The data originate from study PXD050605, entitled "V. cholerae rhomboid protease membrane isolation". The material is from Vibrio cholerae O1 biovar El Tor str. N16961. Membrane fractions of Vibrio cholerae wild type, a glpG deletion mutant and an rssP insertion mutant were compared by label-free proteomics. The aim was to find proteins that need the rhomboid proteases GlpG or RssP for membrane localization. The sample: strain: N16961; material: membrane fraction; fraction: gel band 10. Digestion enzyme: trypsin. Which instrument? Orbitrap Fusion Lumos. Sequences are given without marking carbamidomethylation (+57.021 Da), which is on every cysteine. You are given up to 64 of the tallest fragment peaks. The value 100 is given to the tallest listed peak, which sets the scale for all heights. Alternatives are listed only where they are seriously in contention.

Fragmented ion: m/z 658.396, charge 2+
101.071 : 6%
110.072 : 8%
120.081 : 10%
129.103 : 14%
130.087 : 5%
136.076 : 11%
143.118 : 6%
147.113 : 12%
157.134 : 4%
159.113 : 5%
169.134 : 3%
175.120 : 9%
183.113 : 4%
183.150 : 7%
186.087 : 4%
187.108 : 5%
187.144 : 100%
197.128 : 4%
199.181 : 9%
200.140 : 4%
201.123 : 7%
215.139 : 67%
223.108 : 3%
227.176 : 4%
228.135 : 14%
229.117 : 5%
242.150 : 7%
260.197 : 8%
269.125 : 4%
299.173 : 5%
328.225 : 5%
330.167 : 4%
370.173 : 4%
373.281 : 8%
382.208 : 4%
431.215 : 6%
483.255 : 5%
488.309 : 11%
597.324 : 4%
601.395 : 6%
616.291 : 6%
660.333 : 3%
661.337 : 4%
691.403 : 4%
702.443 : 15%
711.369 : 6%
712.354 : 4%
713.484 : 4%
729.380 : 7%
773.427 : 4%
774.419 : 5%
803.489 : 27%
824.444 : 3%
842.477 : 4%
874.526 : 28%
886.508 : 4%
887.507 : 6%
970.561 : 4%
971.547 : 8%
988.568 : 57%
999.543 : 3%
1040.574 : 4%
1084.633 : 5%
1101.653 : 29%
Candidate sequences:
#1 TLINATTIDIIK [99%]
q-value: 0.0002; Species: Vibrio cholerae; Order taken from the database: T1-L2
Fragment ions: 129.103 is y(1)-H2O, 130.087 is y(1)-NH3, 147.113 is y(1), 186.087 is internal-NA, 187.144 is a(2), 197.128 is b(2)-H2O, 199.181 is internal-LI-CO, 200.140 is internal-IN-CO, 201.123 is internal-ID-CO, 215.139 is b(2), 227.176 is internal-LI, 228.135 is internal-IN, 229.117 is internal-ID, 260.197 is y(2), 299.173 is internal-INA, 328.225 is b(3), 330.167 is internal-TID, 373.281 is y(3), 431.215 is internal-TTID, 488.309 is y(4), 597.324 is b(6)-NH3, 601.395 is y(5), 702.443 is y(6), 803.489 is y(7), 874.526 is y(8), 970.561 is y(9)-H2O, 971.547 is y(9)-NH3, 988.568 is y(9), 1084.633 is y(10)-NH3, 1101.653 is y(10)